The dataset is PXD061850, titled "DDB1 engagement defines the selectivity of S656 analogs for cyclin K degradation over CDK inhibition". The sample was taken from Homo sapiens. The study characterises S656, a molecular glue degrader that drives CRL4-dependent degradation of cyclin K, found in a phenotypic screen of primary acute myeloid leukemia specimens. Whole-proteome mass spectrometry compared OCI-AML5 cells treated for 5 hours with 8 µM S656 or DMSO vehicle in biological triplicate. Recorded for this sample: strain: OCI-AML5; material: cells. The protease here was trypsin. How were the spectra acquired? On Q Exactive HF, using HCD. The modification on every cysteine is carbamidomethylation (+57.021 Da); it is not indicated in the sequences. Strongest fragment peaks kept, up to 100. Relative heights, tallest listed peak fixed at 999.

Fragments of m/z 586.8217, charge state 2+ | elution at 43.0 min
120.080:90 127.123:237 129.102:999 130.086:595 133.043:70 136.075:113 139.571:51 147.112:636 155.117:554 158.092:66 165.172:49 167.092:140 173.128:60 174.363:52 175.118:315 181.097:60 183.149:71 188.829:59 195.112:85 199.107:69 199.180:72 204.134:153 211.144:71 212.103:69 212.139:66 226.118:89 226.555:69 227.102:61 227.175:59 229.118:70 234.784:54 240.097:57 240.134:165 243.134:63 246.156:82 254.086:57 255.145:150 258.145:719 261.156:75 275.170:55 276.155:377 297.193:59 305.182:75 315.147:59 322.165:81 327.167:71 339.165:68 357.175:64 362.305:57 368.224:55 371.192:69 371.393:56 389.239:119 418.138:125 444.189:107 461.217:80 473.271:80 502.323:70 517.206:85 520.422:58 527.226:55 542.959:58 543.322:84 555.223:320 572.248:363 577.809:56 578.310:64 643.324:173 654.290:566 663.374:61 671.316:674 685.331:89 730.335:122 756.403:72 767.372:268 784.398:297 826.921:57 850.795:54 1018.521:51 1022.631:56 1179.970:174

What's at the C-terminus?
That is lysine (K).

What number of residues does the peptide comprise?
Residues: 9.

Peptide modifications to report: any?
Reportable modification: yes; an acetaldehyde adduct on the N-terminus.

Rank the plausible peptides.
- [+26.0157]-KCEQVLIEK (prob. 90%)

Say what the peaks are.
127.123 -> a1 | 129.102 -> y1-H2O | 130.086 -> y1-NH3 | 133.043 -> immonium C(cam) | 147.112 -> y1 | 155.117 -> b1 | 199.180 -> internal-LI-CO | 227.175 -> internal-LI | 243.134 -> internal-IE | 258.145 -> y2-H2O | 276.155 -> y2 | 315.147 -> b2 | 339.165 -> internal-EQV-H2O | 357.175 -> internal-EQV | 389.239 -> y3 | 418.138 -> internal-CEQ | 444.189 -> b3 | 502.323 -> y4 | 517.206 -> internal-CEQV | 555.223 -> b4-NH3 | 572.248 -> b4 | 577.809 -> p-H2O++ | 578.310 -> p-NH3++ | 643.324 -> a5 | 654.290 -> b5-NH3 | 671.316 -> b5 | 756.403 -> a6 | 767.372 -> b6-NH3 | 784.398 -> b6 | 1018.521 -> y8

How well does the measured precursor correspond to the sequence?
Theoretical m/z = 586.8208, thus error = +1.5 ppm.

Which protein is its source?
Cullin-1 (CUL1, Q13616), residues 290 to 298.

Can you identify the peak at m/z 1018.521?
m/z 1018.521 = y8; the last 8 residues (CEQVLIEK), charge 1+.